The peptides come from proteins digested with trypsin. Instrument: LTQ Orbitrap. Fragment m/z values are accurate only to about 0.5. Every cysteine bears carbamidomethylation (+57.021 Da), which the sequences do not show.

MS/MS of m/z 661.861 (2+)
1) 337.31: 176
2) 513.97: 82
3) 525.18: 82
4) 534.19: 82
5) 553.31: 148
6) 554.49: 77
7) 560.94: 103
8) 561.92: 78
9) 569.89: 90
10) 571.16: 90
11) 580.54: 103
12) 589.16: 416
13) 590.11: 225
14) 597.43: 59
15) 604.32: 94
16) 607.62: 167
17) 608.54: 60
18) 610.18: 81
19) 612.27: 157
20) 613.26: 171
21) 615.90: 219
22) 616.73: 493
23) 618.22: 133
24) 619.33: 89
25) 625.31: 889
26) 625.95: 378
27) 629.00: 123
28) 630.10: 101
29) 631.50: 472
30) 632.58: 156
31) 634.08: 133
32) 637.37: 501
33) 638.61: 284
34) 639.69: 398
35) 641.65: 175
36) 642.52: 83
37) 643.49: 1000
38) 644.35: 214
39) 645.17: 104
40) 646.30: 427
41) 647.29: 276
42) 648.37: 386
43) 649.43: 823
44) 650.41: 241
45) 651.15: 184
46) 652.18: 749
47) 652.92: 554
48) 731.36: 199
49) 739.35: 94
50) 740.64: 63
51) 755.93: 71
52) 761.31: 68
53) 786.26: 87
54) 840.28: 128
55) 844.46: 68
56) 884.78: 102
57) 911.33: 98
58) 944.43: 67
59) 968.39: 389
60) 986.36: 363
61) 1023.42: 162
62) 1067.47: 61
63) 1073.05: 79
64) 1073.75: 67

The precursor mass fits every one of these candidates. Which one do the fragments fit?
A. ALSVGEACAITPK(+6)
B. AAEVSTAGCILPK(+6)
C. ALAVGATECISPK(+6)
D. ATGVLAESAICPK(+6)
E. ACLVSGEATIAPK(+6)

ALAVGATECISPK(+6), option C.

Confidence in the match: firm, 99%
Ions assigned: y5+ at 610.18, y6+ at 739.35, y7+ at 840.28, y8+ at 911.33, y9+ at 968.39, y10+ at 1067.47, y10++ at 534.19, y11++ at 569.89, b10+ at 986.36, y3+ or b4-H2O+ at 337.31, p-H2O++ at 652.92